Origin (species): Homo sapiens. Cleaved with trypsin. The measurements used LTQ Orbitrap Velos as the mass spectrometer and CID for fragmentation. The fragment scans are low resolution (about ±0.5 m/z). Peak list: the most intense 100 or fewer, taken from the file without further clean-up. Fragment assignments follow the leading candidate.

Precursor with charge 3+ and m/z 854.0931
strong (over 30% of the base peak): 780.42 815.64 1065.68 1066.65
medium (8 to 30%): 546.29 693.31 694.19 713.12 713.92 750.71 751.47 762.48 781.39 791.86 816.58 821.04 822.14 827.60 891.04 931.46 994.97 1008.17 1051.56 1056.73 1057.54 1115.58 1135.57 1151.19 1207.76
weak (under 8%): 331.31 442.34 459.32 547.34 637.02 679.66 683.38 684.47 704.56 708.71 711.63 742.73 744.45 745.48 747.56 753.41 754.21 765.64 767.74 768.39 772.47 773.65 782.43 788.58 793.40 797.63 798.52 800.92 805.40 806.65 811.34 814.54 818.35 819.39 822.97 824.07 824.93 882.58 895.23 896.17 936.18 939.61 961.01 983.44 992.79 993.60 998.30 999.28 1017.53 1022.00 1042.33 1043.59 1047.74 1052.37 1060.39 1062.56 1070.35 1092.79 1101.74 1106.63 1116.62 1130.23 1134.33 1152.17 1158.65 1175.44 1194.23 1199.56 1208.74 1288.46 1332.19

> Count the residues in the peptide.
22 amino acid residues.

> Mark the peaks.
331.31  y3 +ALK
459.32  y4 +Q
546.29  y5 +S
683.38  y6 +H
780.42  y7 +P
931.46  y8 +C(triox)
1060.39  y9 +E
1175.44  y10 +D
1288.46  y11 +L
713.12  y12++ +H
1065.68  y18++
772.47  b7
1135.57  b10 +IIH
693.31  b12++ +HL
750.71  b13++ +D
815.64  b14++ +E
891.04  b15++ +C(triox)
1051.56  b18++ +PHS
1115.58  b19++ +Q
1151.19  b20++ +A
1207.76  b21++ +L
762.48  y7-H2O
1056.73  y18-H2O++
1008.17  b17++ or y17-H2O++
547.34  y5 13C
781.39  y7 13C

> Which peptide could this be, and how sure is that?
TSNKPLMIIHHLDEC(triox)PHSQALK 90%

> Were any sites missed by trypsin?
It has none.